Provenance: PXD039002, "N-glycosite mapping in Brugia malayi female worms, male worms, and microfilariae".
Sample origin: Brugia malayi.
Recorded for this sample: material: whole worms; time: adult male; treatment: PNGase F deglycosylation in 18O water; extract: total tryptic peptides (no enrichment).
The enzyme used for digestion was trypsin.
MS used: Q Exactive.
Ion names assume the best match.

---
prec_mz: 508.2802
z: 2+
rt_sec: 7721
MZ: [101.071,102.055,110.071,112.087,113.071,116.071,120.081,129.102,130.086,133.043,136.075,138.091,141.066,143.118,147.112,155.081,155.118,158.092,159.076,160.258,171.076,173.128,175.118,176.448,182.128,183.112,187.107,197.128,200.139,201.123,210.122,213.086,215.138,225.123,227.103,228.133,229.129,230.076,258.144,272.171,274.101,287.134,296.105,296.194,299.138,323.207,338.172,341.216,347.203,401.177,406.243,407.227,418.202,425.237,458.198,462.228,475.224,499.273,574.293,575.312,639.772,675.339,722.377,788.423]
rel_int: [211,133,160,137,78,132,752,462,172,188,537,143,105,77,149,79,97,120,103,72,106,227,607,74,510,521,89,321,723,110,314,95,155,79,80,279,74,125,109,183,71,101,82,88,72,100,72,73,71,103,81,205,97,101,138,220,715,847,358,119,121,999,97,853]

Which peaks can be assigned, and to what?
175.12 y1; 418.20 y3; 475.22 y4; 574.29 y5; 675.34 y6; 338.17 y6 2+; 788.42 y7; 228.13 b2; 341.22 b3; 158.09 y1-NH3; 287.13 y2-NH3; 401.18 y3-NH3; 458.20 y4-NH3; 210.12 b2-H2O; 323.21 b3-H2O; 425.24 b4-NH3; 101.07 a1; 200.14 a2; 499.27 prec-H2O 2+; 173.13 int(TV-CO); 183.11 int(TV-H2O); 197.13 int(IT-H2O); 201.12 int(TV); 215.14 int(IT); 258.14 int(TVG); 102.06 imm. E; 112.09 imm. R-NH3

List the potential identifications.
QVITVGNER
Probability correct: 99%

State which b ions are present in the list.
b2 and b3.

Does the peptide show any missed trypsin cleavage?
It has none.

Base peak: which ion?
Ion y6 is the peak at m/z 675.339: the last 6 residues (TVGNER), charge 1+.